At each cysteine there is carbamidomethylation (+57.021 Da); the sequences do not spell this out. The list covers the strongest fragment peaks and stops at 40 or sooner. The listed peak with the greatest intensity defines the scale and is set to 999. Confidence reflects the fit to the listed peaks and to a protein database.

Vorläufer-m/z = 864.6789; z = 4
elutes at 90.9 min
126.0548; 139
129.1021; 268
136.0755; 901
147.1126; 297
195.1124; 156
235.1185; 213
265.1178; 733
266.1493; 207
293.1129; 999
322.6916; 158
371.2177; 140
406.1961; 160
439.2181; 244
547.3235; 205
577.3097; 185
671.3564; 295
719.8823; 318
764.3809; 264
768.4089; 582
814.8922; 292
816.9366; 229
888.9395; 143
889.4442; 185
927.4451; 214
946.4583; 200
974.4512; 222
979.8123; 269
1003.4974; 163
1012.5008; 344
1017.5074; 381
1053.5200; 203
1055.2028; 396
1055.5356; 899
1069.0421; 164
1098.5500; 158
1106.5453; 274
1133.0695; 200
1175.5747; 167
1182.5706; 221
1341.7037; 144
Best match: YEILTDRSQPFTIDNEGVIRNTEPLDYEK
Estimated confidence: probable
Mods: none; Precursor error: -0.8 ppm; Precursor neutral mass: 3454.686 Da; Order taken from the database: Y1-E2, T5-Q9, P10-F11, T12-I13, N15-E23, P24-D26, Y27-E28
Matched peaks: y1+ +K (147.1126); y3+ +YE (439.2181); y6+ +PLD (764.3809); y15++ (888.9395); y16++ +D (946.4583); y18++ +TI (1053.5200); y20++ +PF (1175.5747); y25+++ (979.8123); y26+++ +L (1017.5074); y27+++ +I (1055.2028); b2+ +YE (293.1129); b3+ +I (406.1961); b9+ (1106.5453); y1-H2O+ (129.1021); a2+ (265.1178); Y immonium (136.0755); y15++ iso1 (889.4442); y27+++ iso1 (1055.5356)

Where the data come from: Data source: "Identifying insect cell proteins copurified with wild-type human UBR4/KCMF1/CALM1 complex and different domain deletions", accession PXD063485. The sample material stems from Trichoplusia ni. Recorded for this sample: strain: High Five cells; material: purified recombinant human UBR4/KCMF1/CALM1 complex with copurified insect proteins; extract: HisTrap affinity and size-exclusion purification. Digested with trypsin. Spectra from Orbitrap Exploris 480, fragmentation method HCD.